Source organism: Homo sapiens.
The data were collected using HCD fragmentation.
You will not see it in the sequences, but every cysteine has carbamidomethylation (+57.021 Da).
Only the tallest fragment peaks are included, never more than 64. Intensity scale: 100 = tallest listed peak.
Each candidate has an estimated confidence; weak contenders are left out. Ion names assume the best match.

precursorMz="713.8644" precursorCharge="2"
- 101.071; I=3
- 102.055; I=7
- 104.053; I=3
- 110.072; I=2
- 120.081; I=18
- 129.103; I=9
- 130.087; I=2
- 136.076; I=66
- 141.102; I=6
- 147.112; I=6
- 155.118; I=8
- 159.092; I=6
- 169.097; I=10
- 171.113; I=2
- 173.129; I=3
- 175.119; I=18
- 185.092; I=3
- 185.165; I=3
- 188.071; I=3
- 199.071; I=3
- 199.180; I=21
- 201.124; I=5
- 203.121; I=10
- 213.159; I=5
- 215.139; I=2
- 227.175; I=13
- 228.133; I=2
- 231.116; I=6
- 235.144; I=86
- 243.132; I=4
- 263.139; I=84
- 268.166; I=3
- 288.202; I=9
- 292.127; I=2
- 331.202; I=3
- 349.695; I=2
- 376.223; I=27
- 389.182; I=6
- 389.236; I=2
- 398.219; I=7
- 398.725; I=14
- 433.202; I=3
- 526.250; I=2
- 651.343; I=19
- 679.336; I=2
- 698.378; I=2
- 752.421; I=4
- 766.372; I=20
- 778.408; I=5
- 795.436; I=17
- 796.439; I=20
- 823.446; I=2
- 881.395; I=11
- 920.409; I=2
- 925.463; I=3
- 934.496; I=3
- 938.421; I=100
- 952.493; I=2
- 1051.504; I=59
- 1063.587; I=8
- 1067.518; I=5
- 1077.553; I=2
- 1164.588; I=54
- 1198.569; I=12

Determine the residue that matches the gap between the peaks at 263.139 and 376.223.
The residue mass of leucine or isoleucine (L/I) is 113.084, which matches the gap of 113.084.

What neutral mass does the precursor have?
1425.714 Da, from (m/z − 1.00728) × 2.

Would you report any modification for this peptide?
The answer is no.

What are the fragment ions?
| m/z | ion |
|---|---|
| 102.055 | immonium E |
| 120.081 | immonium F |
| 136.076 | immonium Y |
| 171.113 | internal LG |
| 175.119 | y1 |
| 185.165 | internal VL-CO |
| 199.180 | internal LL-CO |
| 213.159 | internal VL |
| 215.139 | internal LE-CO |
| 227.175 | internal LL |
| 235.144 | a2 |
| 243.132 | internal LE |
| 263.139 | b2 |
| 376.223 | b3 |
| 651.343 | y5 |
| 766.372 | y6 |
| 881.395 | y7 |
| 920.409 | y8-H2O |
| 938.421 | y8 |
| 1051.504 | y9 |
| 1164.588 | y10 |

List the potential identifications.
1. YVLLGDDSFLER, 98%

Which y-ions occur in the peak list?
y1, y5, y6, y7, y8, y9 and y10.

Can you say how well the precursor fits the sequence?
Calculated m/z: 713.8643; error: +0.2 ppm.